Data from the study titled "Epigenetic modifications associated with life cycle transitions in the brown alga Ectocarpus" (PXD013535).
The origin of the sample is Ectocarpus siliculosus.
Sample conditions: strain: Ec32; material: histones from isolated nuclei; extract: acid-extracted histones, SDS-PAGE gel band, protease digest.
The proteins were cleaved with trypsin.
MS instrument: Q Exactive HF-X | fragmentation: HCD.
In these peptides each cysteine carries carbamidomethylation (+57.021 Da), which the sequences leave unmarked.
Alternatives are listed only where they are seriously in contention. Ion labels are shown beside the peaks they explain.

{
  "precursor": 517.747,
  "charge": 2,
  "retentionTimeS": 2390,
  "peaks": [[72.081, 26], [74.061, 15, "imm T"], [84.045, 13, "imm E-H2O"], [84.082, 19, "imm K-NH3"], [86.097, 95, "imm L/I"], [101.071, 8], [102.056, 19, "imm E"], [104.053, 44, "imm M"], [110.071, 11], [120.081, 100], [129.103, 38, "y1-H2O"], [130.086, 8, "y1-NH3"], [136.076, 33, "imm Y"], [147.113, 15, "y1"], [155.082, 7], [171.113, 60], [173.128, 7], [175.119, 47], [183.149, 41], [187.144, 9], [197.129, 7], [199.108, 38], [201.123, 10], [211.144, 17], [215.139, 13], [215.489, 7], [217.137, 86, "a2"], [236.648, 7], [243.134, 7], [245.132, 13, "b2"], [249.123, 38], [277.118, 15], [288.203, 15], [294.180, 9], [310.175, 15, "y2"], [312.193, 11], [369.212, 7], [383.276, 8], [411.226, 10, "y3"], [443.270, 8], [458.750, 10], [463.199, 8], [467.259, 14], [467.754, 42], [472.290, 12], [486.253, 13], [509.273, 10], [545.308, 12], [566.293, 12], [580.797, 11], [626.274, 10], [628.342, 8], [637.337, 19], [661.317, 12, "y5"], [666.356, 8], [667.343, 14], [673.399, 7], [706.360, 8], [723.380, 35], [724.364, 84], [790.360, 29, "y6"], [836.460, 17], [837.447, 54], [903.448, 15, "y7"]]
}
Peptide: MLESYTYK - firm
Molecular formula: C47H71N9O15S
Calculated mass: 1033.4790 Da
Backbone bonds with an ion: 6 of 7
Source protein: PsbP C-terminal domain-containing protein (Esi_0233_0001, D7FSF3)
Protein's organism: Ectocarpus siliculosus
Stretches of unproven order: S4-Y5
Apparently also in the isolation window: TPLGTVYQR [z=2] - y1 175.119 | b2 199.108 | b3 312.193 | b4 369.212 | y5 666.356 | y6 723.380 | y7 836.460